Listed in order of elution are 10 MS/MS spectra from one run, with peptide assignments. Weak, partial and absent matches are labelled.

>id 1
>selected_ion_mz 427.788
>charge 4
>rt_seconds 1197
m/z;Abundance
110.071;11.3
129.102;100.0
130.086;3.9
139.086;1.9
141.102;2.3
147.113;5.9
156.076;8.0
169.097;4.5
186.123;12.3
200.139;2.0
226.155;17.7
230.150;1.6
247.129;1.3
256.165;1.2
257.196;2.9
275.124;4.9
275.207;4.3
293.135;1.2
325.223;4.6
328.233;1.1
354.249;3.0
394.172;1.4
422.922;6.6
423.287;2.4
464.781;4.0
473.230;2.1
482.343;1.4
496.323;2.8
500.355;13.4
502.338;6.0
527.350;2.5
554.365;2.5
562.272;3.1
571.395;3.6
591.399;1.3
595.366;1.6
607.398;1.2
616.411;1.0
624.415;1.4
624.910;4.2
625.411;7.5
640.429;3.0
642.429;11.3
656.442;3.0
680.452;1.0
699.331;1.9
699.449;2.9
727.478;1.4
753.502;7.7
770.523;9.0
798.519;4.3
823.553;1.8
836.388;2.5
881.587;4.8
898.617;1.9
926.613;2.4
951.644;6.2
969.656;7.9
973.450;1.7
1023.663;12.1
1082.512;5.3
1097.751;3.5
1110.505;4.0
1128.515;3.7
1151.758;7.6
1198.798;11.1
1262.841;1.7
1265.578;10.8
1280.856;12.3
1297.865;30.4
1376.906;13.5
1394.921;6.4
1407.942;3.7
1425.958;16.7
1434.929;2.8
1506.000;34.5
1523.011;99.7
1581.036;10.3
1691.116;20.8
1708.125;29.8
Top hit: GKPKVTKAKKAAPKKK
P(correct): 99%
Peak assignments: 129.102 -> y1-H2O, 1523.011 -> y14, 1297.865 -> y12, 1708.125 -> precursor, 226.155 -> int KP, 1425.958 -> y13, 500.355 -> y4, 186.123 -> b2, 642.429 -> y6, 1198.798 -> y11, 770.523 -> y7, 969.656 -> y9, 753.502 -> y7-NH3, 147.113 -> y1, 881.587 -> y8-NH3, 325.223 -> int PKV, 169.097 -> b2-NH3, 275.207 -> y2, 130.086 -> y1-NH3, 1407.942 -> y13-H2O, 571.395 -> y5, 1097.751 -> y10, 640.429 -> y12-H2O^2, 354.249 -> int KPK, 257.196 -> y2-H2O, 554.365 -> y5-NH3, 423.287 -> precursor-H2O^4, 200.139 -> int KA, 898.617 -> y8, 230.150 -> int TK, 482.343 -> y4-H2O, 328.233 -> int KAK

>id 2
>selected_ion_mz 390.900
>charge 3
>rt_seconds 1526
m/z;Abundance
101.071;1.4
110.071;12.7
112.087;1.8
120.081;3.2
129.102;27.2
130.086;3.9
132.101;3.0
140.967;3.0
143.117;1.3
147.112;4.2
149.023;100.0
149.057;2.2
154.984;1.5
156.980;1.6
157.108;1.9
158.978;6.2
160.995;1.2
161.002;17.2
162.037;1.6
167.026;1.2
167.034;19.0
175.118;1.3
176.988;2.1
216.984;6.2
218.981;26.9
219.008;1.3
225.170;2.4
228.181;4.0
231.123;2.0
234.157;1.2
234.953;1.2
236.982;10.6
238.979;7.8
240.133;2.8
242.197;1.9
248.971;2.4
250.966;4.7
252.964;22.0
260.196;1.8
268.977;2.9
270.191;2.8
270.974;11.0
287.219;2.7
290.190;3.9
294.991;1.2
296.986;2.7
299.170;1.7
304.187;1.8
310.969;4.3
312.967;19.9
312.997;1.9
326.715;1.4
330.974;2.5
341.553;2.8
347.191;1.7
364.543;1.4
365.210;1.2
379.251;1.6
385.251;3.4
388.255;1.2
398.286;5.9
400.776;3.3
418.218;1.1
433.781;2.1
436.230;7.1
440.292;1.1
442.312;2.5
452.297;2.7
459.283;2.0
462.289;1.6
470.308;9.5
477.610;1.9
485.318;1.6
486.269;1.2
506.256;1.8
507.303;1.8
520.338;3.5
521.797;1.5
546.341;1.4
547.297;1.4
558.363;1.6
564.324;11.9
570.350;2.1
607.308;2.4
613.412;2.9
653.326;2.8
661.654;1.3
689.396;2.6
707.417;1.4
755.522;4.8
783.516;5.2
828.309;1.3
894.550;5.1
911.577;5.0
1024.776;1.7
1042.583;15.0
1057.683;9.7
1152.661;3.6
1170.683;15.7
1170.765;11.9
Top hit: unassigned

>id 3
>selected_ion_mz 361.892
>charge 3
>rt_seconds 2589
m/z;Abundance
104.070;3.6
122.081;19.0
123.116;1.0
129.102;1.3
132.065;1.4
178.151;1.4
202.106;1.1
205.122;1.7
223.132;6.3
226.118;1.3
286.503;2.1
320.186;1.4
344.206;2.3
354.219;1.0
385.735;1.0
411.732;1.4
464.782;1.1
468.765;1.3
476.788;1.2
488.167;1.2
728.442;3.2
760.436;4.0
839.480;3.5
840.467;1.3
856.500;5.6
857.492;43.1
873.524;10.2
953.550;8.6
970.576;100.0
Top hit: no confident match

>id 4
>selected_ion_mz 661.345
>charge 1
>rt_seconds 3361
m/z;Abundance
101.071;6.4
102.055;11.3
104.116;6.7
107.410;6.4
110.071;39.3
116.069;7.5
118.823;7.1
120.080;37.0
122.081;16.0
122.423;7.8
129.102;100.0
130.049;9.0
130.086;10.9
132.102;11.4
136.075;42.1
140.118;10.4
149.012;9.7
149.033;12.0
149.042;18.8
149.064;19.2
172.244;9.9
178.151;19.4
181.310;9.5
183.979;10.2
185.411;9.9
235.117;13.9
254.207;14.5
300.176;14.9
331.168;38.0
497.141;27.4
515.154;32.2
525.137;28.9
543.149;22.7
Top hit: KMAAAGGG-(amid)
P(correct): 60%
Also possible: none of these (40%)
Peak assignments: 331.168 -> y5

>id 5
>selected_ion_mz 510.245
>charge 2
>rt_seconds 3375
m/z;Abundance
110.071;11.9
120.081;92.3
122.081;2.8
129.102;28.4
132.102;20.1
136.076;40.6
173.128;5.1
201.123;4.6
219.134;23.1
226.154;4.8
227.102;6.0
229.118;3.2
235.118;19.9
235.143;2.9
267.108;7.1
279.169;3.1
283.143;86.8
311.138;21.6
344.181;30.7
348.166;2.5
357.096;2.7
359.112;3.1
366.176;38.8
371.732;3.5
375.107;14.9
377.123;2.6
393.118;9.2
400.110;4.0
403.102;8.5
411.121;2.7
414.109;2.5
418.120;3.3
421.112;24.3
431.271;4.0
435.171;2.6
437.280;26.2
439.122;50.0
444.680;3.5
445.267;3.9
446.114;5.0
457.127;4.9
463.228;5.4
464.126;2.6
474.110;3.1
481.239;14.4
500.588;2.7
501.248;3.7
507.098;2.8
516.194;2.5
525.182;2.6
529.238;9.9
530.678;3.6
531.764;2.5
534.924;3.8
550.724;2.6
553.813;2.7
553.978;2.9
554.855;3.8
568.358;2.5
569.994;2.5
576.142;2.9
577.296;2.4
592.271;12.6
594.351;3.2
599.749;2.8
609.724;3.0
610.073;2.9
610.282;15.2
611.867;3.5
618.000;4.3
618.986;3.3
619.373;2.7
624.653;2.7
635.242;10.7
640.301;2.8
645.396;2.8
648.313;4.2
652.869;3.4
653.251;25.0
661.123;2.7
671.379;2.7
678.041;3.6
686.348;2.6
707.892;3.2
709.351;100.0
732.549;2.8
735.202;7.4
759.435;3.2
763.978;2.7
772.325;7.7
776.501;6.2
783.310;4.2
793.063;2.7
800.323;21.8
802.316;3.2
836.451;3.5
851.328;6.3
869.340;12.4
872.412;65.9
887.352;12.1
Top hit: FYVEHPEV
P(correct): 95%
Peak assignments: 709.351 -> y6, 120.081 -> immonium F, 283.143 -> a2, 872.412 -> y7, 136.076 -> immonium Y, 366.176 -> int VEH, 344.181 -> y3, 311.138 -> b2, 235.118 -> int HP, 610.282 -> y5, 481.239 -> y4, 592.271 -> y5-H2O, 110.071 -> immonium H, 529.238 -> int YVEH, 267.108 -> int EH, 227.102 -> int PE, 463.228 -> y4-H2O, 229.118 -> y2-H2O, 348.166 -> int VEH-H2O

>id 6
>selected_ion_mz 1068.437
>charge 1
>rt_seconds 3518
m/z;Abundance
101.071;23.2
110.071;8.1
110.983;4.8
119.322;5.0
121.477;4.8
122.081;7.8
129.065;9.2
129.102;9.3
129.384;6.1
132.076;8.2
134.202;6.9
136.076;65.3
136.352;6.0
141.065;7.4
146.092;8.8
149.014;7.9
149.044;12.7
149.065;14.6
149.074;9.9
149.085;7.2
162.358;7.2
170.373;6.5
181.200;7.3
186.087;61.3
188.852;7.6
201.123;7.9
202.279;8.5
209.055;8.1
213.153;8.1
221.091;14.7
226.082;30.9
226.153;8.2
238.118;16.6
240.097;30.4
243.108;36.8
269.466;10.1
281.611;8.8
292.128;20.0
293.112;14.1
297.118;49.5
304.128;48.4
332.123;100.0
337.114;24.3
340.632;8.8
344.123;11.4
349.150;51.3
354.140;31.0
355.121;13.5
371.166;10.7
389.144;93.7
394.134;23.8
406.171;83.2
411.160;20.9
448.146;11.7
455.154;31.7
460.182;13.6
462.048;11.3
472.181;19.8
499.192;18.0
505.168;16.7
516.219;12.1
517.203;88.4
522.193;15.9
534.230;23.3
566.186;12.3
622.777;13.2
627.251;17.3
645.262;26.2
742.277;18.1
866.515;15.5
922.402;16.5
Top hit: QGGQYESWN
P(correct): 90%
Peak assignments: 517.203 -> b5-NH3, 406.171 -> y3, 136.076 -> immonium Y, 186.087 -> b2, 349.150 -> int GQY, 243.108 -> b3, 354.140 -> b4-NH3, 645.262 -> b6-H2O, 534.230 -> b5, 101.071 -> a1, 516.219 -> b5-H2O, 371.166 -> b4

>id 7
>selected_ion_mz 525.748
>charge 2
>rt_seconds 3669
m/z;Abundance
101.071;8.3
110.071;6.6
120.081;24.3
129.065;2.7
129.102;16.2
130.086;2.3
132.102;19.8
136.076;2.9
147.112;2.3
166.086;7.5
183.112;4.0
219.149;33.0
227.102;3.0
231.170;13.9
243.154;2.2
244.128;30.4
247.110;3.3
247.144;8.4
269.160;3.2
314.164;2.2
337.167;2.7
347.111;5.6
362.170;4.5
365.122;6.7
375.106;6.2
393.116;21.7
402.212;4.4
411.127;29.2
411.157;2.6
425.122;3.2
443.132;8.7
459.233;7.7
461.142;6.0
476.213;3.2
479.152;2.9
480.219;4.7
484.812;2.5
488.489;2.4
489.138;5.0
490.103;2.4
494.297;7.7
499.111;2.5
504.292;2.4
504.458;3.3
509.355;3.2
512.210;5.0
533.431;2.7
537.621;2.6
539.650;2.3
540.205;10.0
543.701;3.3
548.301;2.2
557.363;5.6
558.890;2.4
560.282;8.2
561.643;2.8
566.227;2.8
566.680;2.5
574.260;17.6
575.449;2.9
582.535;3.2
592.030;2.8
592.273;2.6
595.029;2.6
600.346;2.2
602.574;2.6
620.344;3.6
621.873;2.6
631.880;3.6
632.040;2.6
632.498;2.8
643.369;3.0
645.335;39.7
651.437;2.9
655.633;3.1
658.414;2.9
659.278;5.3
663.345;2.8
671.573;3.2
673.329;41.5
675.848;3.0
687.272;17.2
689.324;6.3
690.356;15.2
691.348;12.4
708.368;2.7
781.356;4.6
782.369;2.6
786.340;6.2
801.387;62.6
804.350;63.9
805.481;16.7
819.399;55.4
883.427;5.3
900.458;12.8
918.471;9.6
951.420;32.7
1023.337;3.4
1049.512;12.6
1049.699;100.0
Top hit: VFDETGHFV
P(correct): 99%
Peak assignments: 804.350 -> y7, 219.149 -> a2, 951.420 -> y8, 120.081 -> immonium F, 247.144 -> b2, 560.282 -> y5, 459.233 -> y4, 110.071 -> immonium H, 689.324 -> y6, 786.340 -> b7, 362.170 -> b3, 402.212 -> y3, 476.213 -> y8^2

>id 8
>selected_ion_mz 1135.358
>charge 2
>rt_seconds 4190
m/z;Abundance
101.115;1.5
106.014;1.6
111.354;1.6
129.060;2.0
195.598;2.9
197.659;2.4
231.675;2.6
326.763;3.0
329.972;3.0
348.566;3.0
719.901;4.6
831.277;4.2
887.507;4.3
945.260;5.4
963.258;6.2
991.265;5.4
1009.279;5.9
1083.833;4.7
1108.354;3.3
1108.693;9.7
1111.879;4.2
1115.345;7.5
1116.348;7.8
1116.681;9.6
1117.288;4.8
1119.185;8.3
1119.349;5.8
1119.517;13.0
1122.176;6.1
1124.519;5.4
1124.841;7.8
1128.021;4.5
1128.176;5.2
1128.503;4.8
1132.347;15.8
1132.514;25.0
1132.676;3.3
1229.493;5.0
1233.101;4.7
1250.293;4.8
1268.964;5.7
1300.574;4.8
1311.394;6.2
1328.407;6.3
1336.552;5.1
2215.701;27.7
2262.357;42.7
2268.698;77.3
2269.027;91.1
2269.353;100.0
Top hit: none found

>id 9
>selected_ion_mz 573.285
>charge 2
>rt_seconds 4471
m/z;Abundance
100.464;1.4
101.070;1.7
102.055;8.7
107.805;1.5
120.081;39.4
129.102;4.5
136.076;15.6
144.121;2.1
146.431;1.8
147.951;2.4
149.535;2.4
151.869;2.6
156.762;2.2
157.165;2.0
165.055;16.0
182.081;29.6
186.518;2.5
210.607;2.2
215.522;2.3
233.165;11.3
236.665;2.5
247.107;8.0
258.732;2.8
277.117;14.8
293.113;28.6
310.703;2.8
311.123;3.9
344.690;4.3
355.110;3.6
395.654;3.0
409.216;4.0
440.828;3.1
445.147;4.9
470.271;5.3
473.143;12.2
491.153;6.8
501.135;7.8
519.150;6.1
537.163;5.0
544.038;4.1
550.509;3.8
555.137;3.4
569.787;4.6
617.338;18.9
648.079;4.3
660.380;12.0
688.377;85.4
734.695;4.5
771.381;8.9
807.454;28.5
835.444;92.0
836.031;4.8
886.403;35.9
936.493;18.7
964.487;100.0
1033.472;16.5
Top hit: RIAEFAFEY
P(correct): 95%
Peak assignments: 964.487 -> b8, 835.444 -> b7, 688.377 -> b6, 120.081 -> immonium F, 182.081 -> y1, 293.113 -> y2-H2O, 807.454 -> a7, 617.338 -> b5, 936.493 -> a8, 136.076 -> immonium Y, 277.117 -> int EF, 660.380 -> a6, 102.055 -> immonium E, 470.271 -> b4, 344.690 -> b6^2, 409.216 -> b7-H2O^2, 311.123 -> y2

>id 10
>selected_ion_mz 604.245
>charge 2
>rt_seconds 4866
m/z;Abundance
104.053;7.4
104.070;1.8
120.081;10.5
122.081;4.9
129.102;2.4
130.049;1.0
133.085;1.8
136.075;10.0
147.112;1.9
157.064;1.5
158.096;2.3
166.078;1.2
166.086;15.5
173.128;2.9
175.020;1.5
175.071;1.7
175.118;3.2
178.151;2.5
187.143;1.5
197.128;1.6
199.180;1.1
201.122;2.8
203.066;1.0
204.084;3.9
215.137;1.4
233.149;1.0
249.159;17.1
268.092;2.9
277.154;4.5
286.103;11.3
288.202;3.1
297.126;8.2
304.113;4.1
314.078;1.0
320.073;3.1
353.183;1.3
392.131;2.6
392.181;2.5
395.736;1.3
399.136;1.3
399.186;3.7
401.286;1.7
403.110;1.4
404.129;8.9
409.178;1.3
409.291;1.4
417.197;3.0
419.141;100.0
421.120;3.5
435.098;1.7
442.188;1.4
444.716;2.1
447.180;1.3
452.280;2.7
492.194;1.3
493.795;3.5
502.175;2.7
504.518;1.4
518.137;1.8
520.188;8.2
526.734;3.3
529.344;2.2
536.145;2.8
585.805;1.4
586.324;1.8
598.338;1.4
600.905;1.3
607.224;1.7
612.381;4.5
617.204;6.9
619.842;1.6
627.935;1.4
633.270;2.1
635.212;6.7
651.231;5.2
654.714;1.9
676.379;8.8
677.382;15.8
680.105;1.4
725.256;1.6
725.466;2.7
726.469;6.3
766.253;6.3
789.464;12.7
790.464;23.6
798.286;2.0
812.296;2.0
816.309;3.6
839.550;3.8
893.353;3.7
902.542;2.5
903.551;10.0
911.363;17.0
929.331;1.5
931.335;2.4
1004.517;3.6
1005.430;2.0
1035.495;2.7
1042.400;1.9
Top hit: not identified

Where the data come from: Species of origin: Homo sapiens. Immunopeptidomics of the Jurkat T-cell leukemia line, in which HLA class I peptides were isolated after cell lysis with different detergents at concentrations above or below their critical micelle concentration. The data serve to test a computational pipeline that refines peptide-spectrum assignment using the HLA allele binding specificities of the cell line. Sample preparation did not include digestion with a protease. Instrument: Orbitrap Fusion Lumos.